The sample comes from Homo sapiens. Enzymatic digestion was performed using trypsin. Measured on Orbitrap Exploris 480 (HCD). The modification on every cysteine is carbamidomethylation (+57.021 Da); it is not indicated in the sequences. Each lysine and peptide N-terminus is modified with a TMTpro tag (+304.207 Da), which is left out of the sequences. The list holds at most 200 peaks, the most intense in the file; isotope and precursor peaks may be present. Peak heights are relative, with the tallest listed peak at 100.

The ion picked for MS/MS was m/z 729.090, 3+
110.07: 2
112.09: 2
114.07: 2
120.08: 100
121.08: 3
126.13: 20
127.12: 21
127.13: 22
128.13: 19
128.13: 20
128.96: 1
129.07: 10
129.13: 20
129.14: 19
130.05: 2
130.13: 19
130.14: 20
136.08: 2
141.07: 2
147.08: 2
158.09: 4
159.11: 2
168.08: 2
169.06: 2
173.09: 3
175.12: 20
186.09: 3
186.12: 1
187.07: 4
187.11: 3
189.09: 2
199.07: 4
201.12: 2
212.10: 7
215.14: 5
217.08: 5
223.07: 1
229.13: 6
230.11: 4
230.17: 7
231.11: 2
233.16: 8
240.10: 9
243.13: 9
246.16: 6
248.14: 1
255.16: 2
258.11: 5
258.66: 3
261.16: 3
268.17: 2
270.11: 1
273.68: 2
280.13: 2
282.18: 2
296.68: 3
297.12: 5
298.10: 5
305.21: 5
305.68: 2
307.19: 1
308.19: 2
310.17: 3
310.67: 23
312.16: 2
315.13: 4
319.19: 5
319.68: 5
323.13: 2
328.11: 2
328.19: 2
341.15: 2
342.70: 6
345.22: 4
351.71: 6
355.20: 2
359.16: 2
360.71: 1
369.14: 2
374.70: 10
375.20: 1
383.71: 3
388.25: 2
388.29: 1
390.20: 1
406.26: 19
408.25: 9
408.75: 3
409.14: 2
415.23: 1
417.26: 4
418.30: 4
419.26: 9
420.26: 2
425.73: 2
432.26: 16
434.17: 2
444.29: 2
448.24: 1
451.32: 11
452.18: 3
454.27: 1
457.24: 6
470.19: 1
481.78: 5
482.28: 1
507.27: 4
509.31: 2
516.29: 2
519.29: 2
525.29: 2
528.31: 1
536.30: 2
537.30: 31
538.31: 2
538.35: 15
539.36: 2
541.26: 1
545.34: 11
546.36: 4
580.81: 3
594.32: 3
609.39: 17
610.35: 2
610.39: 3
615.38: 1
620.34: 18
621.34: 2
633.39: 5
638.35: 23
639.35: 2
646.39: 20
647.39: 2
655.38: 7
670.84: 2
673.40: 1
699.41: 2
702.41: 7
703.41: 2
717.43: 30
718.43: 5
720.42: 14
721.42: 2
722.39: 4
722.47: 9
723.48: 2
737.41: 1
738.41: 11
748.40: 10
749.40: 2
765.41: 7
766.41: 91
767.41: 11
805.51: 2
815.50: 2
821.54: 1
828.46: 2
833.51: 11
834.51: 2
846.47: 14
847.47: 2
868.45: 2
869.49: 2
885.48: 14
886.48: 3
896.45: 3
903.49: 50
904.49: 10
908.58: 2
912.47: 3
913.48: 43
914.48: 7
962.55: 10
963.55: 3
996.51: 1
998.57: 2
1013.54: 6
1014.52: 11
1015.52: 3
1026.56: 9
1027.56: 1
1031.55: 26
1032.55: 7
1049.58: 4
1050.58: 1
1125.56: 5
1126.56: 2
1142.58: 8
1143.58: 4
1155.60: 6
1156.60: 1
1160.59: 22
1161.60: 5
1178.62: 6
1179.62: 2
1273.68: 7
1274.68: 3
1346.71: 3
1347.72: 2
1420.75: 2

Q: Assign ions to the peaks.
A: 451.32 y(1), 538.35 y(2), 609.39 y(3), 722.47 y(4), 821.54 y(5), 908.58 y(6), 418.30 b(1), 546.36 b(2), 633.39 b(3), 720.42 b(4), 833.51 b(5), 962.55 b(6), 1049.58 b(7), 1178.62 b(8), 615.38 b(3)-H2O, 702.41 b(4)-H2O, 815.50 b(5)-H2O, 1346.71 b(10)-H2O, 805.51 a(5), 305.21 whole tag, 126.13 reporter, 127.12 reporter, 127.13 reporter, 128.13 reporter, 128.13 reporter, 129.13 reporter, 129.14 reporter, 130.13 reporter, 130.14 reporter, 539.36 y(2) M+1, 610.39 y(3) M+1, 703.41 b(4)-H2O M+1, 721.42 b(4) M+1, 723.48 y(4) M+1, 834.51 b(5) M+1, 963.55 b(6) M+1, 1050.58 b(7) M+1, 1179.62 b(8) M+1, 1347.72 b(10)-H2O M+1

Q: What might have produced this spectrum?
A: LQSSLESEVSVLASK 99%
Likely also present: TMTQFLEQGEATLSVAR (3+), giving 175.12 y(1), 246.16 y(2), 345.22 y(3), 432.26 y(4), 537.30 b(2), 545.34 y(5), 638.35 b(3), 646.39 y(6), 717.43 y(7), 766.41 b(4), 846.47 y(8), 903.49 y(9), 913.48 b(5), 1026.56 b(6), 1031.55 y(10), 1155.60 b(7), 1160.59 y(11), 1273.68 y(12), 1420.75 y(13)